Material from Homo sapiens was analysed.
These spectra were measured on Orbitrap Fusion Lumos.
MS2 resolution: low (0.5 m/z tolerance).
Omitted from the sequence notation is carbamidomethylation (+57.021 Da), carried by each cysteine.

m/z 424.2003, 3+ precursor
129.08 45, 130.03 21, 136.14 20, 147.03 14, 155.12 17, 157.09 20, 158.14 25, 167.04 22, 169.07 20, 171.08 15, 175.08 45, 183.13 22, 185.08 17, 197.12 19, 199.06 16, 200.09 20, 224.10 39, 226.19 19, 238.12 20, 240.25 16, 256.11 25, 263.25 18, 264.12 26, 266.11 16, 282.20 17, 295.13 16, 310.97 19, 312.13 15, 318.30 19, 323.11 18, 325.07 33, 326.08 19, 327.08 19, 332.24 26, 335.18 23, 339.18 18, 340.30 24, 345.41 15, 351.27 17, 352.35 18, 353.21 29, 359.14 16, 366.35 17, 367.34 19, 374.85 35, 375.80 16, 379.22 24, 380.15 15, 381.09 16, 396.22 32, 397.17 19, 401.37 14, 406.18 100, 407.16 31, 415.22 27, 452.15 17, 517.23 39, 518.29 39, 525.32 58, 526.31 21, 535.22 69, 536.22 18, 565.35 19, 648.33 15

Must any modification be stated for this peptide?
Yes, this peptide carries phosphorylation on T3.

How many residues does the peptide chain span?
10 residues long.

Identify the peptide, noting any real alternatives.
AKT[Phospho]LEIEACR (99%)

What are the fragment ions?
175.08 -> y1, 335.18 -> y2, 406.18 -> y3, 535.22 -> y4, 648.33 -> y5, 325.07 -> y5++, 200.09 -> b2, 381.09 -> b3, 396.22 -> b4-H3PO4, 525.32 -> b5-H3PO4, 263.25 -> b5-H3PO4++, 353.21 -> a3, 407.16 -> y3 M+1, 526.31 -> b5-H3PO4 M+1

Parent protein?
Neurofilament light polypeptide (NEFL, P07196), residues 314 to 323.

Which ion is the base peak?
The peak at m/z 406.18 comes from y3, that is, the last 3 residues (ACR), charge 1+.

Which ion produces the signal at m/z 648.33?
m/z 648.33, ion y5, the last 5 residues (IEACR), charge 1+.